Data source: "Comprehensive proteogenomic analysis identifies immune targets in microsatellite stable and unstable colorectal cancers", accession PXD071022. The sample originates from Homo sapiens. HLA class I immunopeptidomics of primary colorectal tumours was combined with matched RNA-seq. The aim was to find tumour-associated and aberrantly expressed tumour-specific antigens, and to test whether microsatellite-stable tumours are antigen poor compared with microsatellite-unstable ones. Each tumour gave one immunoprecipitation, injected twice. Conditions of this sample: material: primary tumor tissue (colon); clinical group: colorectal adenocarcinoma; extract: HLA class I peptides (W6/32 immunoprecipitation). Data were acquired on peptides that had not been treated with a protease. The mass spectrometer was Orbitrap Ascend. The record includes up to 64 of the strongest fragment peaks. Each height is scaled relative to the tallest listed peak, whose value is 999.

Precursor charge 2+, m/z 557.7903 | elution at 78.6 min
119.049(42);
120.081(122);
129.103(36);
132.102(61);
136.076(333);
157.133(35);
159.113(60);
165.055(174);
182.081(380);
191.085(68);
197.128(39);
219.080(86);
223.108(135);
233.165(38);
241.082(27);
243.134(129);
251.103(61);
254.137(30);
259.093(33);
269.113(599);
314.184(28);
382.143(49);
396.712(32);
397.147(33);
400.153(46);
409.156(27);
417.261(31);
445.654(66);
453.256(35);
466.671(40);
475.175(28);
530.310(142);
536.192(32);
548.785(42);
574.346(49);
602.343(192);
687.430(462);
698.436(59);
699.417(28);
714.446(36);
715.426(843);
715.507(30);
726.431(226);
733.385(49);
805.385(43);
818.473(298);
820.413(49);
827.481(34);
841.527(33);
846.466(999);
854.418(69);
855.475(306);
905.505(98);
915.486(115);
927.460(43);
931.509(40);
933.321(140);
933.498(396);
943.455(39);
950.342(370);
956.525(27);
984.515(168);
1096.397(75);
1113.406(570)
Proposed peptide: FLRNAIMSY
How sure: 0.99
Modified residues: none | Chemical formula: C51H79N13O13S | Share of listed intensity explained: 60% | Cleavages seen: 6 of 8 | Protein match: Prostaglandin G/H synthase 2 (PTGS2, P35354) | Position in protein: 93-101 | Taxon: Homo sapiens | Precursor neutral mass: 1113.566 Da | Residues the ladder does not order: F1-L2, N4-A5
Peak annotations:
120.081  immonium F
136.076  immonium Y
182.081  y1
191.085  internal-MS-CO
219.080  internal-MS
233.165  a2
251.103  y2-H2O
269.113  y2
382.143  y3-H2O
400.153  y3
417.261  b3
548.785  precursor-H2O^2
574.346  a5
602.343  b5
687.430  a6
715.426  b6
818.473  a7
846.466  b7
854.418  y7
905.505  a8
915.486  b8-H2O
933.498  b8